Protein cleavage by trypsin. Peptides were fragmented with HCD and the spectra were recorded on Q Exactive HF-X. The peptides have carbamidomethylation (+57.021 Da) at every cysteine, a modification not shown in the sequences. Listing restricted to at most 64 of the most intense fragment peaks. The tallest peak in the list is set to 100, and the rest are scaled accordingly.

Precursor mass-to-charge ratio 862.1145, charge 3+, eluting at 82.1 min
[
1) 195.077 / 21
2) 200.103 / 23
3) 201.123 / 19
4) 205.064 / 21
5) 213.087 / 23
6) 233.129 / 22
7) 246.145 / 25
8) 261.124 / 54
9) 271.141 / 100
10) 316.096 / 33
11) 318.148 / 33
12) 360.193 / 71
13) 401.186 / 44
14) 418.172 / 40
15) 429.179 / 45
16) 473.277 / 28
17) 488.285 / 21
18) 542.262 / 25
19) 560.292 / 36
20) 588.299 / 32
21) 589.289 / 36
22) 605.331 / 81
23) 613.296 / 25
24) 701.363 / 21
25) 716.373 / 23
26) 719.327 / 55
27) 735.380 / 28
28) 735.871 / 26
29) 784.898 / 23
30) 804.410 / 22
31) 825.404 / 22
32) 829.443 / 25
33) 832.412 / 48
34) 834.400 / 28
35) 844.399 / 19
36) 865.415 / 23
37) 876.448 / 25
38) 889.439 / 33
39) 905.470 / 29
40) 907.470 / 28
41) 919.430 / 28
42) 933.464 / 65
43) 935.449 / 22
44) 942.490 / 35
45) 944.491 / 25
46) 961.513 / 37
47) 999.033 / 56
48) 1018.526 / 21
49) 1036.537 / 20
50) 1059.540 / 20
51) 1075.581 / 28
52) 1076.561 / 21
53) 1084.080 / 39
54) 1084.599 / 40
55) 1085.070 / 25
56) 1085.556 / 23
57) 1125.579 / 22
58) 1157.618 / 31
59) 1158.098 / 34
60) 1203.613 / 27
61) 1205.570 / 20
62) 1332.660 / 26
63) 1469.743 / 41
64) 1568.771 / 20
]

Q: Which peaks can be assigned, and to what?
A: y2 (246.145) | y5 (605.331) | y8 (961.513) | y10 (1203.613) | y11 (1332.660) | y12 (1469.743) | y12(2+) (735.380) | y13(2+) (784.898) | y16(2+) (942.490) | y17(2+) (999.033) | y19(2+) (1084.080) | y20(2+) (1157.618) | b3 (271.141) | b4 (418.172) | b7 (701.363) | y5-NH3 (588.299) | y8-NH3 (944.491) | y16-H2O(2+) (933.464) | y19-NH3(2+) (1075.581) | int(M(ox)GI) (318.148) | int(PYV) (360.193) | int(PYVI) (473.277) | int(KPYV) (488.285)

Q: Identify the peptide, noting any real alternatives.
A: AAQM(ox)GILALMVHEELNNKPYVIN
Confidence: 0.99